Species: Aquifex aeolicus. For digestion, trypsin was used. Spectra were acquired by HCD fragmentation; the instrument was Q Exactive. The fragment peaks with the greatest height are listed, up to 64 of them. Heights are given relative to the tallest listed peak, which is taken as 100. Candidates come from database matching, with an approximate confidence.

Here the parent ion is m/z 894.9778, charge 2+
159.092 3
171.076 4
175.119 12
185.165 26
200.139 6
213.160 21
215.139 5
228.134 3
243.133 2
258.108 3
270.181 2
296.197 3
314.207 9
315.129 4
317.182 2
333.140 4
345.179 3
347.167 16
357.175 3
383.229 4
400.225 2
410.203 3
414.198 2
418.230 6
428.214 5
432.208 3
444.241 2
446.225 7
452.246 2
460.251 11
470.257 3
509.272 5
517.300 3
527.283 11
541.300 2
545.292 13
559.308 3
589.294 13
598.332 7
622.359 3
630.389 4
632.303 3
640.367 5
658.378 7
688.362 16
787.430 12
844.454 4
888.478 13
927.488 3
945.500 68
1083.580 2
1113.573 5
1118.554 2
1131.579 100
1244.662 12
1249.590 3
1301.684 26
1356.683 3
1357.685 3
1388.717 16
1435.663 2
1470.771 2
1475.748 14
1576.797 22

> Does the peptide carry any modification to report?
None to report.

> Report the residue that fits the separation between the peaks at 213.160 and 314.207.
Peak-to-peak difference 101.047; matches threonine (T), residue mass 101.048.

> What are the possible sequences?
VITSSGIWGTVVEIGDR
Posterior probability: 99%

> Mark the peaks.
159.09 -> immonium W; 175.12 -> y1; 185.17 -> a2; 213.16 -> b2; 215.14 -> int IT; 243.13 -> int EI; 296.20 -> b3-18; 314.21 -> b3; 333.14 -> int TSSG; 345.18 -> int SSGI; 347.17 -> y3; 383.23 -> b4-18; 460.25 -> y4; 470.26 -> b5-18; 517.30 -> a6; 527.28 -> b6-18; 545.29 -> b6; 589.29 -> y5; 640.37 -> b7-18; 658.38 -> b7; 688.36 -> y6; 787.43 -> y7; 844.45 -> b8; 888.48 -> y8; 927.49 -> y9-18; 945.50 -> y9; 1083.58 -> b11-18; 1113.57 -> y10-18; 1131.58 -> y10; 1244.66 -> y11; 1301.68 -> y12; 1388.72 -> y13; 1475.75 -> y14; 1576.80 -> y15